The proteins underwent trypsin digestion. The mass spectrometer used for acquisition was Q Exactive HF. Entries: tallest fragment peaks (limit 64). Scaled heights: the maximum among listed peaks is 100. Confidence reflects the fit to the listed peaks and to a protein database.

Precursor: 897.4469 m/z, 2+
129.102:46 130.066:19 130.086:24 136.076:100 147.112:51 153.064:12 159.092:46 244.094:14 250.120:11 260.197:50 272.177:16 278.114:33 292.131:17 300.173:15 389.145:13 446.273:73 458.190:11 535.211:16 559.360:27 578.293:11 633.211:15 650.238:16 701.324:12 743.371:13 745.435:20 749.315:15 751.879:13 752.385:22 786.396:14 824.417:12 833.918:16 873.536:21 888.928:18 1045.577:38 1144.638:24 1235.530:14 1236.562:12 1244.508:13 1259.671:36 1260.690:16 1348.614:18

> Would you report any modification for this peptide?
No.

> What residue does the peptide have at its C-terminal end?
Lysine (K).

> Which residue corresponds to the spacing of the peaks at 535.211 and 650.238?
gap=115.027; residue=aspartate (D); residue mass=115.027

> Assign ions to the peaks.
y_1-H2O = 129.102, y_1-NH3 = 130.086, immonium Y = 136.076, y_1 = 147.112, immonium W = 159.092, int(NE) = 244.094, y_2 = 260.197, int(YN) = 278.114, b_3 = 292.131, b_4-NH3 = 389.145, y_3 = 446.273, b_5 = 535.211, y_4 = 559.360, b_6-NH3 = 633.211, b_6 = 650.238, y_12-NH3++ = 743.371, y_5 = 745.435, b_7 = 749.315, y_12++ = 751.879, y_12++ isotope = 752.385, y_13-H2O++ = 824.417, y_6 = 873.536, parent-NH3++ = 888.928, y_8 = 1045.577, y_9 = 1144.638, b_11 = 1235.530, y_10 = 1259.671, b_12 = 1348.614

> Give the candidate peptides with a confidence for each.
AGYNEDVGDKWIWLK
ID confidence: 0.99
Close rivals: n/a

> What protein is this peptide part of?
NADH dehydrogenase [ubiquinone] 1 alpha subcomplex subunit 10, mitochondrial (NDUFA10, P34942), residues 329 to 343.

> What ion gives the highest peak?
For m/z 136.076, the assignment is immonium Y: the immonium ion of tyrosine.